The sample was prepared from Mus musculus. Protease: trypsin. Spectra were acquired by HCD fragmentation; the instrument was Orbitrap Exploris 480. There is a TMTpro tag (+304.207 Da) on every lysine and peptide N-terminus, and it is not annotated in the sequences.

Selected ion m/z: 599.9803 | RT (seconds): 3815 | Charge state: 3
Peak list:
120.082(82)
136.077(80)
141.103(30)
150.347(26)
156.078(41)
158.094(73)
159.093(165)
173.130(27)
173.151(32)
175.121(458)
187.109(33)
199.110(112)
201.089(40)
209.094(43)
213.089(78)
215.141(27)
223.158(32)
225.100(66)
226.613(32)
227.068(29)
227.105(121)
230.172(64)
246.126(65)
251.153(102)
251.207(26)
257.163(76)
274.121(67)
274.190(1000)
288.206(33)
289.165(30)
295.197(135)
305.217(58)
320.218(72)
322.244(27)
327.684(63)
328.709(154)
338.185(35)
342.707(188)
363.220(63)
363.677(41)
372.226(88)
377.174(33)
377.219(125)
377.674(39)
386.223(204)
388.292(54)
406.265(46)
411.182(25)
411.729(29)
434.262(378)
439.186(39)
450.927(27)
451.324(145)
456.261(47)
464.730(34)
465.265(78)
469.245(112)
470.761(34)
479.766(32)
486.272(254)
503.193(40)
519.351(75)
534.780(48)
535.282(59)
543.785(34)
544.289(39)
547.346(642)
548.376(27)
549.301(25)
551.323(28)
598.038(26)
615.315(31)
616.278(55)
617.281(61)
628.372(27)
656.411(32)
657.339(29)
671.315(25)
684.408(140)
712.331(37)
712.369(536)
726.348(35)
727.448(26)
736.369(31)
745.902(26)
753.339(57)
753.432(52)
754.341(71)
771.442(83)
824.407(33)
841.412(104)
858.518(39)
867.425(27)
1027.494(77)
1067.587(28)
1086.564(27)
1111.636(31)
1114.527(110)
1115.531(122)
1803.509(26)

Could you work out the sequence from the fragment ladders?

Precursor at m/z 599.9803 and 3+, hence neutral mass 1796.919 Da.

Reading the y ions from the C-terminus, with water plus a proton (19.018) as the start:
y1 175.121: +156.103 = R
y2 274.190: +99.069 = V
y4 486.272: +212.082 = a gap that could be D + P
y5 615.315: +129.043 = E
y6 712.369: +97.054 = P
y7 841.412: +129.043 = E
y8 1027.494: +186.082 = W
y9 1114.527: +87.033 = S
Last y ion to MH+: 683.40 = an unassigned stretch

b ions, from the N-terminus, starting at a proton (1.007):
b1 434.262: +433.255 = E with the terminal +304.21
b2 547.346: +113.084 = L/I
b3 684.408: +137.062 = H
b4 771.442: +87.034 = S
b6 1086.564: +315.122 = a gap that could be E + W

Result: ELHSWEPE<gap 212.082>VR, incomplete where a mass is shown. Each L may be isoleucine.

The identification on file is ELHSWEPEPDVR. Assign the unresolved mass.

212.082: PD, 212.080 by calculation
The peptide's calculated mass is 1796.902 Da.

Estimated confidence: 99%
Interpreted peaks:
| m/z | ion |
|---|---|
| 158.094 | y1-17 |
| 159.093 | imm W |
| 175.121 | y1 |
| 199.110 | int EP-28 |
| 209.094 | int EP-18 |
| 213.089 | int PD |
| 223.158 | int LH-28 |
| 225.100 | int HS |
| 227.105 | int EP |
| 246.126 | int SW-28 |
| 251.153 | int LH |
| 257.163 | y2-17 |
| 274.121 | int SW |
| 274.190 | y2 |
| 305.217 | intact tag |
| 338.185 | int LHS |
| 342.707 | b3(2+) |
| 377.219 | b4-18(2+) |
| 386.223 | b4(2+) |
| 406.265 | a1 |
| 411.182 | int HSW |
| 434.262 | b1 |
| 439.186 | int PEPD |
| 469.245 | y4-17 |
| 486.272 | y4 |
| 519.351 | a2 |
| 534.780 | b6-18(2+) |
| 535.282 | b6-18(2+) iso1 |
| 543.785 | b6(2+) |
| 544.289 | b6(2+) iso1 |
| 547.346 | b2 |
| 615.315 | y5 |
| 656.411 | a3 |
| 684.408 | b3 |
| 712.369 | y6 |
| 753.432 | b4-18 |
| 771.442 | b4 |
| 841.412 | y7 |
| 1027.494 | y8 |
| 1086.564 | b6 |
| 1114.527 | y9 |
| 1115.531 | y9 iso1 |